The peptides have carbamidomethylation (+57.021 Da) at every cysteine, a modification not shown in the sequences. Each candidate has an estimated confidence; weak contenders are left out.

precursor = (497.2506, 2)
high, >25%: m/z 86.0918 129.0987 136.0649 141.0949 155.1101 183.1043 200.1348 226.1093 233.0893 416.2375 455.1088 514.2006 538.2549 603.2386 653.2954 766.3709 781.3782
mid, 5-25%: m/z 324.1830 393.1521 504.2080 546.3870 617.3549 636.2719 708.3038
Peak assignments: 538.2549 y4, 653.2954 y5 +D, 766.3709 y6 +L, 636.2719 y5-NH3
ID: NLLDNYNK
How sure: 90%
Close rivals: none
Modified residues: none
Chemical formula: C43H68N12O15
Monoisotopic mass: 992.4927 Da
Error: -6.1 ppm
Organism: Bacillus subtilis

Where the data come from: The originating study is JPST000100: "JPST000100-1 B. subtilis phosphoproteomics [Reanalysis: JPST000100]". The sample is from Bacillus subtilis. Experimental condition: extract: phosphopeptide enrichment. The proteins had been digested by trypsin. Note that the instrument was TripleTOF 5600.